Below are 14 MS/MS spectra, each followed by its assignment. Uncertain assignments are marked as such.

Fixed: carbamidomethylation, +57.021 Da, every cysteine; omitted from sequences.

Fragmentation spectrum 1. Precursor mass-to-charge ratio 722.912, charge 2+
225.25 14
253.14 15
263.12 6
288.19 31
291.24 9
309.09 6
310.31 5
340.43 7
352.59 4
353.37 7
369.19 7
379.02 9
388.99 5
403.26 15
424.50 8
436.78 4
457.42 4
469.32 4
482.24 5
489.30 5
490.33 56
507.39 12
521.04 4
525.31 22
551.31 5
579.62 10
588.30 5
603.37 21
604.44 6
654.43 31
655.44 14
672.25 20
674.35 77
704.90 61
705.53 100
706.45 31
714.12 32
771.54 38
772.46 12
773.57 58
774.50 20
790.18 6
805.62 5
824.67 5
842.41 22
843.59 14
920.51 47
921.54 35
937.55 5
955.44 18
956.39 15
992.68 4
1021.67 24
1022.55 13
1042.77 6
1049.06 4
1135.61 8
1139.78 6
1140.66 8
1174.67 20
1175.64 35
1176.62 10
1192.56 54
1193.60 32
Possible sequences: unassigned

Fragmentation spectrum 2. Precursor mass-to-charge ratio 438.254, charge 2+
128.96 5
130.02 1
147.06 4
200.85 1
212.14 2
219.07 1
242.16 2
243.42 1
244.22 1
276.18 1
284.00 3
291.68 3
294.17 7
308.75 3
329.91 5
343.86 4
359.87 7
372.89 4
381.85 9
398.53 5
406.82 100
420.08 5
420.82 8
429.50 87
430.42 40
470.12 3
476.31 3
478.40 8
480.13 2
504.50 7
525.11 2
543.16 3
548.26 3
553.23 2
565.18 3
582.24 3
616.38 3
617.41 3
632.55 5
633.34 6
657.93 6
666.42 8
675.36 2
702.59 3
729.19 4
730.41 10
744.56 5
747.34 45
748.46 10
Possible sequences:
- KNEPIFK	90%
PTMs: none
Theoretical neutral mass: 874.4913 Da
Bonds covered: 4 of 6
Peak assignments: 128.96 y(1)-H2O, 147.06 y(1), 294.17 y(2), 429.50 precursor-H2O(2+), 565.18 b(5)-NH3, 582.24 b(5), 616.38 y(5)-NH3, 633.34 y(5), 730.41 y(6)-NH3, 747.34 y(6), 748.46 y(6) 13C

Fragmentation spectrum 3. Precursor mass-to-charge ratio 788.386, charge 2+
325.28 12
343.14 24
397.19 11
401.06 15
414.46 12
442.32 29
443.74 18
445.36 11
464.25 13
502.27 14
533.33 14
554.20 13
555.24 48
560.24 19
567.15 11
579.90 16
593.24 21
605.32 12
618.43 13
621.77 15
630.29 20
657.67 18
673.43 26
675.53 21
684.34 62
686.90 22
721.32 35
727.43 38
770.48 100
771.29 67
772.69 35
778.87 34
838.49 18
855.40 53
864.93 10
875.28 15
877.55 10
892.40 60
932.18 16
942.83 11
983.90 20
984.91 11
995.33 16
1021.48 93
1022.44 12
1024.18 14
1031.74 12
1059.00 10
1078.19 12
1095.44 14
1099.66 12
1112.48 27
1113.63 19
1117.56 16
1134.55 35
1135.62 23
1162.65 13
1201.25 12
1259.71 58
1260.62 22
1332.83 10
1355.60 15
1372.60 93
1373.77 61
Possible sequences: none found

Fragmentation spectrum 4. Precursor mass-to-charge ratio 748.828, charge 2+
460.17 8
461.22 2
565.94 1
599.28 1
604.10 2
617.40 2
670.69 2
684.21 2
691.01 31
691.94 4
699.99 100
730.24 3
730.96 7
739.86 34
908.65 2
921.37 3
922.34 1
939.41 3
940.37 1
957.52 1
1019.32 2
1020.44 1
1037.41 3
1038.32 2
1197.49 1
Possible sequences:
- ERPS[Phospho]SREDTPSR	35%
- ERPSS[Phospho]REDTPSR	35%
- other	30%
The doubt is over which residue is modified.
Peak assignments for the leading candidate: 460.17 y(4), 461.22 y(4) 13C, 684.21 y(11)(2+), 699.99 precursor-H3PO4(2+), 739.86 precursor-H2O(2+), 939.41 b(8)-H3PO4, 940.37 b(8)-H3PO4 13C, 1019.32 b(8)-H2O, 1037.41 b(8), 1038.32 b(8) 13C

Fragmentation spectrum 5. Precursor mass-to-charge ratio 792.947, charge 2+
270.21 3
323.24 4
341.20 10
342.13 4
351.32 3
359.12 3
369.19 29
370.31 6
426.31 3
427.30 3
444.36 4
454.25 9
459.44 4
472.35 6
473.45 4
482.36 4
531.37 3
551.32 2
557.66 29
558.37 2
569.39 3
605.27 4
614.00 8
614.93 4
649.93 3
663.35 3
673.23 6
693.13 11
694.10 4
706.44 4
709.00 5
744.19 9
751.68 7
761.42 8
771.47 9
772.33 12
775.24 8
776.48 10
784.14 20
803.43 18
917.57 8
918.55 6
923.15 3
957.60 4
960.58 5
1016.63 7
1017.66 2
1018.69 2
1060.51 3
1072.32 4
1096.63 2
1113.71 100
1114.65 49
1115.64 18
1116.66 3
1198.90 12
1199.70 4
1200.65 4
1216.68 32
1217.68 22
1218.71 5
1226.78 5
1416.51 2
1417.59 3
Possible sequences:
- SISALPVNPHSIPPR	99%
PTMs: none
Theoretical neutral mass: 1583.8784 Da
Bonds covered: 8 of 14
Peak assignments: 270.21 b(3)-H2O, 341.20 b(4)-H2O, 351.32 y(3)-H2O, 359.12 b(4), 369.19 y(3), 370.31 y(3) 13C, 444.36 a(5), 454.25 b(5)-H2O, 459.44 y(8)(2+), 472.35 b(5), 482.36 y(4), 557.66 y(10)(2+), 614.00 y(11)(2+), 693.13 y(13)(2+), 706.44 y(6), 784.14 precursor-H2O(2+), 803.43 y(7), 917.57 y(8), 918.55 y(8) 13C, 1096.63 y(10)-NH3, 1113.71 y(10), 1114.65 y(10) 13C, 1216.68 b(12), 1217.68 b(12) 13C, 1226.78 y(11)

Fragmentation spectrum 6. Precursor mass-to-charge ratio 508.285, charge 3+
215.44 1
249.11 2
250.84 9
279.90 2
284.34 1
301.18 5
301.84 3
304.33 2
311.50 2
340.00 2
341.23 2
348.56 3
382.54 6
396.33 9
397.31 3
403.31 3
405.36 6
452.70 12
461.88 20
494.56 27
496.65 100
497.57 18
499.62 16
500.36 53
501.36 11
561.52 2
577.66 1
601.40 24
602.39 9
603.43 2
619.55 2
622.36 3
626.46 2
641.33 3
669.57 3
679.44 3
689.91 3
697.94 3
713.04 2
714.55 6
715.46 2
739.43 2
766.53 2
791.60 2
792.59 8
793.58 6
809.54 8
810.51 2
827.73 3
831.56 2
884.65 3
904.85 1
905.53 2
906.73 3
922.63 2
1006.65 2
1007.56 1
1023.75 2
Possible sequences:
- QLM[Oxidation]HLGLLTPVER	99%
PTMs: oxidation on M3
Theoretical neutral mass: 1521.8337 Da
Bonds covered: 8 of 12
Peak assignments: 250.84 y(4)(2+), 301.18 y(5)(2+), 396.33 b(7)-H2O(2+), 403.31 y(3), 452.70 b(8)-H2O(2+), 461.88 b(8)(2+), 499.62 y(9)(2+), 500.36 y(4), 501.36 y(4) 13C, 601.40 y(5), 602.39 y(5) 13C, 622.36 b(5)-NH3, 641.33 y(11)(2+), 679.44 b(6)-NH3, 697.94 y(12)(2+), 714.55 y(6), 715.46 y(6) 13C, 809.54 b(7), 810.51 b(7) 13C, 884.65 y(8), 905.53 b(8)-NH3, 922.63 b(8)

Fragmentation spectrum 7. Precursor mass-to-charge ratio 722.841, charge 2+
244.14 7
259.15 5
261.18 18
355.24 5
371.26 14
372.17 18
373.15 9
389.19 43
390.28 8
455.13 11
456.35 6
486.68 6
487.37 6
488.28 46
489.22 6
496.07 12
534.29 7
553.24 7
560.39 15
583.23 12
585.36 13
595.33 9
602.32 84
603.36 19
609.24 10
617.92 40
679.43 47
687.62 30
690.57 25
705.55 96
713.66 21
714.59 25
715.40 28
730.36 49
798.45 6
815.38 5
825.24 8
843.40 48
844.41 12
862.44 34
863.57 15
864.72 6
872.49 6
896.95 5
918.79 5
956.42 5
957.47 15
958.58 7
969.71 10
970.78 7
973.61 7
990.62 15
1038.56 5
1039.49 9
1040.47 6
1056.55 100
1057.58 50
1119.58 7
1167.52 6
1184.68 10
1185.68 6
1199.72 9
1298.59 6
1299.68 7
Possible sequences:
- GRSSVWGPPDACR	35%
- other	65%
Peak assignments: 371.26 b(4)-NH3, 389.19 y(3)-NH3, 390.28 y(3)-NH3 13C, 487.37 b(5), 715.40 y(6), 730.36 b(7), 1039.49 b(10)

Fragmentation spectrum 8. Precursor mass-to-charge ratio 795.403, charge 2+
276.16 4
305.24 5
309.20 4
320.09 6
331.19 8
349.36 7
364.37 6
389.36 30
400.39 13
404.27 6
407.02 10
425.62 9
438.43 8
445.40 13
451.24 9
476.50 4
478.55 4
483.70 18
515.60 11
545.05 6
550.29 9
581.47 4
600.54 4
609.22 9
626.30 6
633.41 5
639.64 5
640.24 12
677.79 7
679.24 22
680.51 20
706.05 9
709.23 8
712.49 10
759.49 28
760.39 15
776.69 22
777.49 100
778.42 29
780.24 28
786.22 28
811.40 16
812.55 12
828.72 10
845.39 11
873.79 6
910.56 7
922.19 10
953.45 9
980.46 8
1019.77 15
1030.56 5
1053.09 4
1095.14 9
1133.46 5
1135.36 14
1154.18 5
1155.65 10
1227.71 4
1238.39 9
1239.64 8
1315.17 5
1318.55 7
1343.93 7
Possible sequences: none found

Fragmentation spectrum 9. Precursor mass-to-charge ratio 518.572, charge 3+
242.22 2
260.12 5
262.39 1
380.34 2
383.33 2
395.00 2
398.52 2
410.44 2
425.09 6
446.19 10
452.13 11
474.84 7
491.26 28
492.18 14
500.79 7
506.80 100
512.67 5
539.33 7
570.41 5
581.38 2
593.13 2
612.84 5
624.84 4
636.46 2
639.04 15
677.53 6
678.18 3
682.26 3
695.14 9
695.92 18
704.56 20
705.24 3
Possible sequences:
- EAEM[Oxidation]EEHREHIK	99%
PTMs: oxidation on M4
Theoretical neutral mass: 1552.6940 Da
Bonds covered: 7 of 11
Peak assignments: 242.22 y(2)-H2O, 260.12 y(2), 410.44 y(6)(2+), 452.13 y(10)(3+), 474.84 y(7)(2+), 512.67 precursor-H2O(3+), 539.33 y(8)(2+), 612.84 y(9)(2+), 639.04 b(10)-H2O(2+), 677.53 y(10)(2+), 682.26 y(5)

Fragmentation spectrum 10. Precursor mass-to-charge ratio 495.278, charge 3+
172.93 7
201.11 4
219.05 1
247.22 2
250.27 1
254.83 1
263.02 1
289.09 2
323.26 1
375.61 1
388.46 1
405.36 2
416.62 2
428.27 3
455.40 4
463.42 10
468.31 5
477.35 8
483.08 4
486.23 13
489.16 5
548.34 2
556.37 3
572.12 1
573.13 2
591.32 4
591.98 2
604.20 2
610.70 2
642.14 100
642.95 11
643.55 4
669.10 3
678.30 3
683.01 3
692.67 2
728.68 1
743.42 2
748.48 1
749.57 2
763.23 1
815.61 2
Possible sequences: no reliable match

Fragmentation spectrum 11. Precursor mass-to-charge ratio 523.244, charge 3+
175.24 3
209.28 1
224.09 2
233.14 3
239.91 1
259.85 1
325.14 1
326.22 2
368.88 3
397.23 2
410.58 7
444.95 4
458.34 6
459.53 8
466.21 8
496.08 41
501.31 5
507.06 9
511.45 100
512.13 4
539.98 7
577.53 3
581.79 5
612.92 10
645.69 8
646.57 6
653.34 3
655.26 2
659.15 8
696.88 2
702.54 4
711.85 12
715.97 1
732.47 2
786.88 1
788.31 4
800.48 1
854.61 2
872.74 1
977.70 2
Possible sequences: unknown

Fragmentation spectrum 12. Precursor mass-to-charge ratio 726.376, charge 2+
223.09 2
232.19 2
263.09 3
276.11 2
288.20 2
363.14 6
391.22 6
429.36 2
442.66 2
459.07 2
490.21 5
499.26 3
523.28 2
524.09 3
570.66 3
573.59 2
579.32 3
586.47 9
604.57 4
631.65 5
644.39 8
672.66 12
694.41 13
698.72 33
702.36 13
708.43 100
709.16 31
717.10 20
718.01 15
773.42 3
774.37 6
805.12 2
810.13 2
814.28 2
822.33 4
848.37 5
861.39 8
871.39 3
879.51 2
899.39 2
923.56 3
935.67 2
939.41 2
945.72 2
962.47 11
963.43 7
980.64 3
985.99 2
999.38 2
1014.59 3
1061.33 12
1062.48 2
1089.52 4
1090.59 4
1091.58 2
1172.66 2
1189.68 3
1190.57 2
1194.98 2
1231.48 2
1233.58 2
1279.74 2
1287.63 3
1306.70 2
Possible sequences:
- VYQVTEQQISEK	80%
- other	20%
Peak assignments: 263.09 b(2), 276.11 y(2), 391.22 b(3), 490.21 b(4), 586.47 y(10)-H2O(2+), 702.36 b(6)-H2O, 717.10 precursor-H2O(2+), 848.37 b(7), 861.39 y(7), 962.47 y(8), 963.43 y(8) 13C, 1061.33 y(9), 1062.48 y(9) 13C, 1089.52 b(9), 1090.59 b(9) 13C, 1189.68 y(10), 1190.57 y(10) 13C, 1287.63 b(11)-H2O

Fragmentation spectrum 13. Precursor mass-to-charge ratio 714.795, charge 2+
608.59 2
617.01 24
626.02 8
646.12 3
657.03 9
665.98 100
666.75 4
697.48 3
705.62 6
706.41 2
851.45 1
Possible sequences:
- RRS[Phospho]PS[Phospho]PYYSR	30%
- RRS[Phospho]PSPYYS[Phospho]R	5%
- other	65%
The doubt is over which residue is modified.
Peak assignments for the leading candidate: 646.12 b(5)-H3PO4, 665.98 precursor-H3PO4(2+), 851.45 y(7)-H3PO4

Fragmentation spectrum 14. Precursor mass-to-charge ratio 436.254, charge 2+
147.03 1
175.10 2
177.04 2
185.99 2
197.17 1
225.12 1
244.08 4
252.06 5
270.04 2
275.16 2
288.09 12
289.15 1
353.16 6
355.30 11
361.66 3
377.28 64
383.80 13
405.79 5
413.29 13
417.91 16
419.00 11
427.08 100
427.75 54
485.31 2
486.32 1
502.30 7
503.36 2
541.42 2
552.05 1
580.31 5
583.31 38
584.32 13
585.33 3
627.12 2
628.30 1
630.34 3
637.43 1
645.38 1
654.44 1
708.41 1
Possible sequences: unknown

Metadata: The analysed material came from Homo sapiens. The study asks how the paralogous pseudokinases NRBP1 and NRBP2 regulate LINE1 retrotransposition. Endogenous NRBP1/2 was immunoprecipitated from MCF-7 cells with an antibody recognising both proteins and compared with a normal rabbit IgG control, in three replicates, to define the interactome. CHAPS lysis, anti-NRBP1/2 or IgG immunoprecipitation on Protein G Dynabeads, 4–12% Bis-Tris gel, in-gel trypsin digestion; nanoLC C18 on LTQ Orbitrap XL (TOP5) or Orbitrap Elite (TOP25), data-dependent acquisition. Proteins were subjected to digestion with trypsin. Low-resolution MS/MS; allow 0.5 m/z on fragment masses.